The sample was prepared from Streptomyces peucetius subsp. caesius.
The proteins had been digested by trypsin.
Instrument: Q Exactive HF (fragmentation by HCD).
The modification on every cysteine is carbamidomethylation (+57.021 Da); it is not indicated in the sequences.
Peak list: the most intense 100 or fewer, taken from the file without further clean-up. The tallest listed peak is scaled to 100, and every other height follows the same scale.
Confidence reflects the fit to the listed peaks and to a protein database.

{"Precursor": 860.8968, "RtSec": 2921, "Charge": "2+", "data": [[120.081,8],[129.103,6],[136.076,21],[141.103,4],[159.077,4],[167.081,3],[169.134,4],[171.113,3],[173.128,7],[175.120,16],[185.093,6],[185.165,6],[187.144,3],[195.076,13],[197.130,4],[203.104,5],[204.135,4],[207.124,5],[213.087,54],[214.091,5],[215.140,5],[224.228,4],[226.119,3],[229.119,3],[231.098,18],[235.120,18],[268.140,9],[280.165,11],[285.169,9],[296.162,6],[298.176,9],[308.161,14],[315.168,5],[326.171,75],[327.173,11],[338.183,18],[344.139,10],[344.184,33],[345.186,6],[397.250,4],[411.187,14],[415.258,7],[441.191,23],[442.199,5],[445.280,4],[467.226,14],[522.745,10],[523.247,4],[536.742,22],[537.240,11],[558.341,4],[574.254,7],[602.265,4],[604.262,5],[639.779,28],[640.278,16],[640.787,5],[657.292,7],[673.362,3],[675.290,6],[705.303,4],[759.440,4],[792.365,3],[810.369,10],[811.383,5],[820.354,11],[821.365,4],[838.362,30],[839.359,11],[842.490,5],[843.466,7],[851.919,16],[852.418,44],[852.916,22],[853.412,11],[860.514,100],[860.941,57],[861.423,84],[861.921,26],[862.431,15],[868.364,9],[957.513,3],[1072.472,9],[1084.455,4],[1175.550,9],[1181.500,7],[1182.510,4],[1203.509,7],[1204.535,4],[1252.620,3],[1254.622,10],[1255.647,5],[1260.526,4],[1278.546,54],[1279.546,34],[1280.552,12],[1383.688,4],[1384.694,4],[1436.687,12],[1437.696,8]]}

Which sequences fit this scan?
- ETLVPPTDYTYPHMG (prob. 99%)

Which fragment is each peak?
344.14  y3
441.19  y4
604.26  y5
705.30  y6
868.36  y7
1084.46  y9
1181.50  y10
1278.55  y11
639.78  y11++
231.10  b2
344.18  b3
1260.53  y11-H2O
213.09  b2-H2O
326.17  b3-H2O
203.10  a2
296.16  int(PPT)
411.19  int(PPTD)
574.25  int(PPTDY)
136.08  imm(Y)
214.09  b2-H2O isotope
327.17  b3-H2O isotope
345.19  b3 isotope
442.20  y4 isotope
640.28  y11++ isotope
1182.51  y10 isotope
1279.55  y11 isotope
1280.55  y11 2nd isotope

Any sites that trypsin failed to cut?
None were missed.

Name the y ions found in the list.
y3, y4, y5, y6, y7, y9, y10 and y11.

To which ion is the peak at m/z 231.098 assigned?
m/z 231.098 is identified as b2, representing the first 2 residues (ET), charge 1+.